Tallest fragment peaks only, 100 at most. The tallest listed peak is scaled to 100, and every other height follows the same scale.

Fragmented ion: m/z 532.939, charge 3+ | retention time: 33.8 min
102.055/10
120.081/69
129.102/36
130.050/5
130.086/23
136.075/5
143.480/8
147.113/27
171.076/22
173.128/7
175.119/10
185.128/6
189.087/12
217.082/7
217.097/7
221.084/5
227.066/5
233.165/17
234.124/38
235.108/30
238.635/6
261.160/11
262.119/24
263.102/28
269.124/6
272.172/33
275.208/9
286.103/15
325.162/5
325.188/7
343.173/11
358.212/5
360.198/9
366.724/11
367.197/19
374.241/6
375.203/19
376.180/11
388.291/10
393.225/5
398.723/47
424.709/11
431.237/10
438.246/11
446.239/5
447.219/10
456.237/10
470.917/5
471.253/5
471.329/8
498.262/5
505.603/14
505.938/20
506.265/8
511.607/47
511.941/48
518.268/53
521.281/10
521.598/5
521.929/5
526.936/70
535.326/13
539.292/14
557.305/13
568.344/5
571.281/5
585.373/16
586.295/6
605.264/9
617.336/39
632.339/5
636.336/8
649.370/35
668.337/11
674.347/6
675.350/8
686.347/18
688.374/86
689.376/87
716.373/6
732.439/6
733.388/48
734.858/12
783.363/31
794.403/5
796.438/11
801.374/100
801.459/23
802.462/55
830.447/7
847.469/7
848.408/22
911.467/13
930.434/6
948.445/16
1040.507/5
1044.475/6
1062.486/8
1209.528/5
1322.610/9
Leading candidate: E[Carbamidomethyl]RITEDFNM[Oxidation]LKK (tentative); else [Carbamidomethyl]-ERITEDFNM[Oxidation]LKK (speculative)
Positional isomers that this scan does not fully resolve.
Precursor neutral mass: 1595.795 Da
Assignments, taking the likeliest candidate: 102.055 = imm(E), 120.081 = imm(F), 129.102 = y1-H2O, 130.086 = y1-NH3, 147.113 = y1, 275.208 = y2, 325.162 = b2-H2O, 325.188 = y5^2, 343.173 = b2, 366.724 = y6-CH4SO^2, 388.291 = y3, 398.723 = y6^2, 438.246 = b3-H2O, 456.237 = y7^2, 470.917 = y11^3, 471.253 = y11^3 M+1, 471.329 = y4-CH4SO, 511.607 = precursor-CH4SO^3, 511.941 = precursor-CH4SO^3 M+1, 526.936 = precursor-H2O^3, 535.326 = y4, 539.292 = b4-H2O, 557.305 = b4, 571.281 = y9^2, 585.373 = y5-CH4SO, 605.264 = b9^2, 632.339 = y5-NH3, 649.370 = y5, 668.337 = b5-H2O, 686.347 = b5, 732.439 = y6-CH4SO, 783.363 = b6-H2O, 796.438 = y6, 801.374 = b6, 847.469 = y7-CH4SO, 911.467 = y7, 930.434 = b7-H2O, 948.445 = b7, 1040.507 = y8, 1044.475 = b8-H2O, 1062.486 = b8, 1209.528 = b9, 1322.610 = b10

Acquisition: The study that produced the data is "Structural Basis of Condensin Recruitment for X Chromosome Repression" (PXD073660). Sample: Caenorhabditis elegans. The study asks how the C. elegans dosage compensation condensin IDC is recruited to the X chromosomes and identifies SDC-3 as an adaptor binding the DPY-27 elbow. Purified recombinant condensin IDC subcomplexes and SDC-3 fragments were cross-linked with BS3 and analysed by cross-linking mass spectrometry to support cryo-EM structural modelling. The sample: treatment: BS3 cross-linking; dose: 0.5 mM BS3; extract: in-gel trypsin digest of cross-linked bands. Protease: trypsin. Acquisition instrument: Orbitrap Ascend.